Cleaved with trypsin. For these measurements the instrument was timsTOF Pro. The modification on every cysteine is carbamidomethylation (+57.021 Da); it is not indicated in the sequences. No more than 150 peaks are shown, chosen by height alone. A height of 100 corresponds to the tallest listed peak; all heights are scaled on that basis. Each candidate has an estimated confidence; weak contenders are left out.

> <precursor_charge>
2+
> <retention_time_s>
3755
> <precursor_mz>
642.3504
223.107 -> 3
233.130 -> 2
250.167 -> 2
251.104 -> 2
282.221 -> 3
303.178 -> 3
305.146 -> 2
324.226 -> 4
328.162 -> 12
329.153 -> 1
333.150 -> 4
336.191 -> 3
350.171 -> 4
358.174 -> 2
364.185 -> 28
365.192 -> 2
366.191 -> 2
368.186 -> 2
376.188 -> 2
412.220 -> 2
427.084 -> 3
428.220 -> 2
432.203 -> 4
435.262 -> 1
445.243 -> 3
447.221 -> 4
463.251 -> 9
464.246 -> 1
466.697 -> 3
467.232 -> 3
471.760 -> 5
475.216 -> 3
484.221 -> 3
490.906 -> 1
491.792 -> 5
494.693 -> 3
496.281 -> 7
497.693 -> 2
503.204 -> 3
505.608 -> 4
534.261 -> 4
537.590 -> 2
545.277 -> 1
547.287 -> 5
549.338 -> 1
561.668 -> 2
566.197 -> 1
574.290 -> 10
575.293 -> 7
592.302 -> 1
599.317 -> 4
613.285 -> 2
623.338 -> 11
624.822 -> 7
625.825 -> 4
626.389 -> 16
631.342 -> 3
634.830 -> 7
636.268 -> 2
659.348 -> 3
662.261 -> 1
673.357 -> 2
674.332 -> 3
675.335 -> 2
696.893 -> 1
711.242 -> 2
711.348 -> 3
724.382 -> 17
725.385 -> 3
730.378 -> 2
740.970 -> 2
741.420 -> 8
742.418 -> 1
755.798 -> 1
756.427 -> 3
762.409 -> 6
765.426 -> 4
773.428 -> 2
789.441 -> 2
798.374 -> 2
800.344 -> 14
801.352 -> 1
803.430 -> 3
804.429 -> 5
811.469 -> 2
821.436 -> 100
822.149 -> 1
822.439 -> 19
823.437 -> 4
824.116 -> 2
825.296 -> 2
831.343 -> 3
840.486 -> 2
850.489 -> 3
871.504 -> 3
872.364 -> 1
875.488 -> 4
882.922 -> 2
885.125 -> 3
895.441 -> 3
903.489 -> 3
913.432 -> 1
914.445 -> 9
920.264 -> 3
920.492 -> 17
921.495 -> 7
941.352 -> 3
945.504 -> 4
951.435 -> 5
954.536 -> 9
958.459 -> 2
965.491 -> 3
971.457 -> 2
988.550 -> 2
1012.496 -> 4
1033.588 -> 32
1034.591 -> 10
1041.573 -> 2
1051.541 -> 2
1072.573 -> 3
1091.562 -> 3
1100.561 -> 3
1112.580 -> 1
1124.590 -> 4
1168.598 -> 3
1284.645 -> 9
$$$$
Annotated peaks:
y5	623.338
y6	724.382
y7	821.436
y8	920.492
y9	1033.588
b2	251.104
b3	364.185
b4	463.251
y7-H2O	803.430
y8-NH3	903.489
b4-H2O	445.243
a2	223.107
a3	336.191
internal EFV-H2O	358.174
internal EFV	376.188
internal PTEF	475.216
internal PTEFVT	675.335
b3 isotope	365.192
y6 isotope	725.385
y7 isotope	822.439
y7 2nd isotope	823.437
y8 isotope	921.495
y9 isotope	1034.591
Putative IDs:
- SYLVPTEFVTK [99%]
Formula: C61H94N12O18 | Theoretical neutral mass: 1282.6809 Da | Share of listed intensity explained: 45% | Cleavages seen: 5 of 10 | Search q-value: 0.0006 | Observed mass: 1282.686 Da